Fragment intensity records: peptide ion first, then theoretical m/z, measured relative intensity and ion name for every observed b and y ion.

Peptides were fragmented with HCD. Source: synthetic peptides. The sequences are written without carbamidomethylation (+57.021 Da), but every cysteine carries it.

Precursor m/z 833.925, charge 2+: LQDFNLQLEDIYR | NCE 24
175.119(27) <y1>; 242.150(73) <b2>; 338.182(36) <y2>; 357.177(45) <b3>
451.266(18) <y3>; 566.293(45) <y4>; 618.288(18) <b5>; 695.336(55) <y5>
731.372(27) <b6>; 777.383(18) <y12²⁺>; 808.420(91) <y6>; 859.431(18) <b7>
936.479(100) <y7>; 1049.563(55) <y8>; 1163.605(64) <y9>; 1310.674(27) <y10>
1425.701(91) <y11>

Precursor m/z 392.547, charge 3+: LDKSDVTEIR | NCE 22
175.119(8) <y1>; 229.118(7) <b2>; 259.650(34) <y4²⁺>; 280.140(16) <b5²⁺>
288.203(38) <y2>; 309.184(2) <y5²⁺>; 329.674(9) <b6²⁺>; 366.698(2) <y6²⁺>
380.198(9) <b7²⁺>; 417.246(74) <y3>; 444.719(2) <b8²⁺>; 474.261(21) <y8²⁺>
518.293(100) <y4>; 531.775(99) <y9²⁺>; 559.272(41) <b5>; 617.362(6) <y5>
658.341(34) <b6>; 732.389(3) <y6>; 759.388(3) <b7>; 819.421(12) <y7>

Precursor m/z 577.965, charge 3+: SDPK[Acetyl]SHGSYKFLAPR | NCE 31
175.119(3) <y1>; 203.066(16) <b2>; 272.172(5) <y2>; 343.209(13) <y3>
366.232(3) <y6²⁺>; 456.293(18) <y4>; 519.790(3) <y9²⁺>; 588.320(6) <y10²⁺>
603.361(35) <y5>; 631.836(26) <y11²⁺>; 716.888(19) <y12²⁺>; 731.456(3) <y6>
765.415(100) <y13²⁺>; 894.520(3) <y7>; 1038.573(6) <y9>; 1175.632(2) <y10>
1262.664(6) <y11>

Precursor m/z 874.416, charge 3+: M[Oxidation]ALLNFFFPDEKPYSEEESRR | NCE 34
175.119(44) <y1>; 219.080(89) <b2>; 332.164(100) <b3>; 418.252(10) <y3>
445.248(8) <b4>; 547.295(4) <y4>; 576.768(24) <y9²⁺>; 640.815(23) <y10²⁺>
676.337(6) <y5>; 705.336(78) <y11²⁺>; 762.850(5) <y12²⁺>; 811.376(67) <y13²⁺>
884.910(31) <y14²⁺>; 958.445(50) <y15²⁺>; 1031.979(30) <y16²⁺>; 1089.000(63) <y17²⁺>
1145.542(43) <y18²⁺>; 1152.528(22) <y9>; 1202.084(11) <y19²⁺>; 1409.666(8) <y11>
1621.745(7) <y13>

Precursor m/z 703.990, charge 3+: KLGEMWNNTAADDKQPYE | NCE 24
148.060(100) <y1>; 242.186(9) <b2>; 311.124(19) <y2>; 408.177(69) <y3>
428.250(12) <b4>; 483.214(13) <y8²⁺>; 487.232(23) <b8²⁺>; 536.235(12) <y4>
537.755(80) <b9²⁺>; 559.291(26) <b5>; 573.274(25) <b10²⁺>; 608.793(13) <b11²⁺>
664.330(13) <y5>; 666.306(8) <b12²⁺>; 745.370(18) <b6>; 779.357(33) <y6>
787.867(20) <b14²⁺>; 851.896(93) <b15²⁺>; 859.413(21) <b7>; 894.384(55) <y7>
900.423(11) <b16²⁺>; 965.421(92) <y8>; 973.456(25) <b8>; 981.954(46) <b17²⁺>
1036.458(39) <y9>; 1074.504(18) <b9>; 1145.541(12) <b10>; 1216.578(7) <b11>

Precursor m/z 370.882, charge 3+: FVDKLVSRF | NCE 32
166.086(15) <y1>; 247.144(4) <b2>; 322.187(4) <y2>; 362.171(2) <b3>
375.237(12) <y6²⁺>; 409.219(52) <y3>; 432.751(8) <y7²⁺>; 482.285(3) <y8²⁺>
508.288(90) <y4>; 603.350(5) <b5>; 621.372(100) <y5>; 749.467(13) <y6>
864.494(12) <y7>